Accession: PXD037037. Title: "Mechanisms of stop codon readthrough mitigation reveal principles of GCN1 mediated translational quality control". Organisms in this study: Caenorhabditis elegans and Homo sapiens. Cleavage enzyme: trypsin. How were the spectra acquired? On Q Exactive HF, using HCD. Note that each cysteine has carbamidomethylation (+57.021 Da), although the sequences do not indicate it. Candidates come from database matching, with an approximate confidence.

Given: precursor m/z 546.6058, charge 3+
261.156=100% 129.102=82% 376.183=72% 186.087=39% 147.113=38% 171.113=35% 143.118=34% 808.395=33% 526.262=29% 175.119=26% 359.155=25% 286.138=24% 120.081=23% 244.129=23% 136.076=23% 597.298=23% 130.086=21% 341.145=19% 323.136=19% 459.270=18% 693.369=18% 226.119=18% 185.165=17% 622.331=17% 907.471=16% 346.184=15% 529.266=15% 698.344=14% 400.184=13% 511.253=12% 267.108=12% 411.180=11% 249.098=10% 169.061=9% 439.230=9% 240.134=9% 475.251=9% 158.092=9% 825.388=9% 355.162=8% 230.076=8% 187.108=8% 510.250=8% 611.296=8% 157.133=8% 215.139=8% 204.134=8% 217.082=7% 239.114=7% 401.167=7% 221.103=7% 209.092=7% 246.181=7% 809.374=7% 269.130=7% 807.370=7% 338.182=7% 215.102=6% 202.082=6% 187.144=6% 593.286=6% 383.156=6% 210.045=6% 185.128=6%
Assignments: 526.262 = y4+; 175.119 = y1+; 136.076 = Imm-Y; 597.298 = y5+; 698.344 = y6+; 411.180 = b3+; 439.230 = y3+; 158.092 = y1-NH3+; 510.250 = b4+; 611.296 = b5+; 809.374 = y7-H2O+; 338.182 = y2+; 593.286 = b5-H2O+
Likeliest peptide: ICHVTLSETASTYR
Assignment confidence: 99%
Precursor mass error: +4.7 ppm | Explained intensity: 16% | Bonds covered: 9 of 13 | Source protein: Vacuolar protein sorting-associated protein 13 (vps-13a, Q94010) | Protein positions: 2785-2798 | Neutral mass: 1636.796 Da | Residues the ladder does not order: I1-H3, L6-E8